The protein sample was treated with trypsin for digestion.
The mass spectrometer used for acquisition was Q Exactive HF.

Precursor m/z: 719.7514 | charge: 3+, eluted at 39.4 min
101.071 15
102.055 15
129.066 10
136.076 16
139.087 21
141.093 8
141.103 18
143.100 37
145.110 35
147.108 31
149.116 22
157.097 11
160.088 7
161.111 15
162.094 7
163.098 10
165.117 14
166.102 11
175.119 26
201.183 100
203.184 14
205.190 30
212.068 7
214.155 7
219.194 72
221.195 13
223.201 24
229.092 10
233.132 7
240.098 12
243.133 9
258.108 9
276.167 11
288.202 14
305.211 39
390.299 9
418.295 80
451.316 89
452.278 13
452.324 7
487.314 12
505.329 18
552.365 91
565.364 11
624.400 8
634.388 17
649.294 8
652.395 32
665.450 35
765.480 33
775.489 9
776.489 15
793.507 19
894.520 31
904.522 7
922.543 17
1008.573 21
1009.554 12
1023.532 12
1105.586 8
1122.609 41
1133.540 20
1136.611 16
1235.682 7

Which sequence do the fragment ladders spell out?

For the precursor at m/z 719.7514 in charge state 3+, the neutral mass is 2156.232 Da.

For the y series, read from the C-terminus and start from water plus a proton (19.018):
y1 451.316: +432.298 = K(+304.21)
y2 552.365: +101.049 = T
y3 665.450: +113.085 = L/I
y4 793.507: +128.057 = Q
y5 922.543: +129.036 = E
Gap from the last y ion to MH+: 1234.70 = a gap that this step does not resolve

b series, reading in from the N-terminus, initial value a proton (1.007):
b1 418.295: +417.288 = L/I with the terminal +304.21
b2 505.329: +87.034 = S
b3 652.395: +147.066 = F
b4 765.480: +113.085 = L/I
b5 894.520: +129.040 = E
b6 1008.573: +114.053 = N
b7 1122.609: +114.036 = N
b8 1235.682: +113.073 = L/I

For the matched peptide, (itraq8)-ISFLENNLEQLTK(itraq8), the calculated mass is 2156.230 Da. These steps cannot tell L from I.

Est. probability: 99%
Ion assignments:
m/z 552.365: y2
m/z 451.316: y1
m/z 418.295: b1
m/z 1122.609: b7
m/z 305.211: cleaved tag
m/z 665.450: y3
m/z 765.480: b4
m/z 652.395: b3
m/z 894.520: b5
m/z 1008.573: b6
m/z 793.507: y4
m/z 505.329: b2
m/z 922.543: y5
m/z 634.388: b3-H2O
m/z 776.489: y4-NH3
m/z 102.055: immonium E
m/z 101.071: immonium Q
m/z 487.314: b2-H2O
m/z 240.098: internal EQ-H2O
m/z 229.092: internal NN
m/z 390.299: a1
m/z 243.133: internal LE
m/z 258.108: internal EQ
m/z 775.489: y4-H2O
m/z 1105.586: b7-NH3
m/z 624.400: a3
m/z 1235.682: b8